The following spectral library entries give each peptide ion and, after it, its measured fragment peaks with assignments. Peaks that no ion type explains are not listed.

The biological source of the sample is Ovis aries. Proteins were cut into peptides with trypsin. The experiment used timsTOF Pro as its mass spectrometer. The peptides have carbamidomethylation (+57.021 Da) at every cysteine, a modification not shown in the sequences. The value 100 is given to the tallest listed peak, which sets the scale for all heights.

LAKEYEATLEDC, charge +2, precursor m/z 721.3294
276.067 8 y2-H2O / 286.174 11 internal ATL / 294.076 100 y2 / 358.161 12 internal LED / 405.106 46 y3-H2O / 423.117 51 y3
444.727 12 b8-H2O^2 / 445.228 13 b8-H2O^2 isotope / 501.267 10 b9-H2O^2 / 518.190 32 y4-H2O / 536.205 56 y4 / 577.338 24 a5
605.326 34 b5 / 632.312 11 b11^2 / 637.250 40 y5 / 690.265 10 y6-H2O / 708.286 12 y6 / 734.378 32 b6
805.404 41 b7 / 819.327 9 y7-H2O / 888.451 25 b8-H2O / 889.438 16 b8-NH3 / 906.459 33 b8 / 1001.529 12 b9-H2O
1019.534 33 b9 / 1148.582 31 b10 / 1245.600 9 b11-H2O / 1257.541 9 y10 / 1263.603 17 b11
Confidence: confident, 99%

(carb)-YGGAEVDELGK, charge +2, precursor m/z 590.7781
204.137 4 y2 / 264.097 26 b2 / 300.156 3 internal AEV / 315.132 16 internal GGAE / 317.221 6 y3 / 321.123 16 b3
344.148 5 internal EVD / 392.154 9 b4 / 428.251 3 y4-H2O / 446.254 9 y4 / 473.187 9 internal EVDE / 561.285 34 y5
642.344 3 y6-H2O / 660.355 50 y6 / 771.393 9 y7-H2O / 789.399 56 y7 / 860.437 9 y8 / 864.333 4 b8
917.455 33 y9 / 974.481 100 y10
Confidence: fairly confident, 90%